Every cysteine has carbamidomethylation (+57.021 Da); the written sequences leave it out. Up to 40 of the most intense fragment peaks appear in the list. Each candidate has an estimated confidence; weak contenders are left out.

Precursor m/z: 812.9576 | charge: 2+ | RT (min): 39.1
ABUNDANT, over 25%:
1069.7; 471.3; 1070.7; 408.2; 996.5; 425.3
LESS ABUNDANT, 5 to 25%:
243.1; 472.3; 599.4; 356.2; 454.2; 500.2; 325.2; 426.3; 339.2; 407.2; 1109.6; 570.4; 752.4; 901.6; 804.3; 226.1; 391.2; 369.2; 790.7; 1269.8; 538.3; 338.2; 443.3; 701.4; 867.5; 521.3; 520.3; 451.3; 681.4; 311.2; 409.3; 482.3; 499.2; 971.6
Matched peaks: 471.3 [y4+], 570.4 [y5+ +V], 701.4 [y6+ +M], 408.2 [y7++ +I], 901.6 [y8+ +S], 451.3 [y8++], 1069.7 [y10+ +PA], 1269.8 [y12+ +SI], 243.1 [b2+ +QN], 356.2 [b3+ +L], 443.3 [b4+ +S], 454.2 [y4-NH3+], 226.1 [b2-NH3+], 338.2 [b3-H2O+], 339.2 [b3-NH3+], 425.3 [b4-H2O+], 538.3 [b5-H2O+], 804.3 [parent-H2O++], 472.3 [y4+ 13C], 1070.7 [y10+ 13C]
Call: QNLSIPASIMVPNLK
Reliability: 99%
Mods: none | Formula: C72H125N19O21S | Theoretical neutral mass: 1623.9018 Da | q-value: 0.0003 | Precursor neutral mass: 1623.901 Da | Order not shown by the fragments: Q1-N2, P6-A7, P12-K15

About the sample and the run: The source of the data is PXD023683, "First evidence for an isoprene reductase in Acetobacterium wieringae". Recorded for this sample: organism: enrichment culture (Acetobacterium wieringae and Comamonas sp.); material: cells; medium: H2/bicarbonate minimal medium; treatment: isoprene; time: 10 days. The proteins underwent trypsin digestion. Acquired on Orbitrap Fusion Lumos with HCD. Fragment masses are of low resolution, good to about 0.5 m/z.